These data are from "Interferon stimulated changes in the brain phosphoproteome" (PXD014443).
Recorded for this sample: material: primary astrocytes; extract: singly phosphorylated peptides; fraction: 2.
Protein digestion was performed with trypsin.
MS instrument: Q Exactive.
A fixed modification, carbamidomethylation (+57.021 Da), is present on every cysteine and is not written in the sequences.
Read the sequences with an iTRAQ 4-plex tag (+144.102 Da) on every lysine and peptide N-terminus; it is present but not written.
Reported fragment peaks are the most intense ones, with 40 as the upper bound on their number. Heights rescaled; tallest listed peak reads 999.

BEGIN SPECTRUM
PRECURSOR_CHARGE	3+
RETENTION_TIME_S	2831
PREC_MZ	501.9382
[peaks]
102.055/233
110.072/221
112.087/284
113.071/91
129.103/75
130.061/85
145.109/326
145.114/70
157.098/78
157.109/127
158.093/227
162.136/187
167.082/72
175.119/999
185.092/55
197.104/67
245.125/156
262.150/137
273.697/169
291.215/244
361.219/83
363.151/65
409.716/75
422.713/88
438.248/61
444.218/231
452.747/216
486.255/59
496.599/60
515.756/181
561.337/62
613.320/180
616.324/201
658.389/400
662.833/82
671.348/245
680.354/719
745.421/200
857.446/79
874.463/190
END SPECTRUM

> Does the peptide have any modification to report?
None.

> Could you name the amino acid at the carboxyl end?
Arginine, written R.

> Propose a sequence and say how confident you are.
QGSGRESPSLVSR
Conf.: 0.99

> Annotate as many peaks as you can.
102.055 is E immonium; 112.087 is R-NH3 immonium; 145.109 is intact tag; 157.098 is int SP-CO; 157.109 is y_1-H2O; 158.093 is y_1-NH3; 167.082 is int SP-H2O; 175.119 is y_1; 185.092 is int SP; 245.125 is y_2-NH3; 262.150 is y_2; 361.219 is y_3; 515.756 is b_9 2+; 561.337 is y_5; 613.320 is b_5-NH3; 616.324 is y_12 2+; 658.389 is y_6; 745.421 is y_7; 874.463 is y_8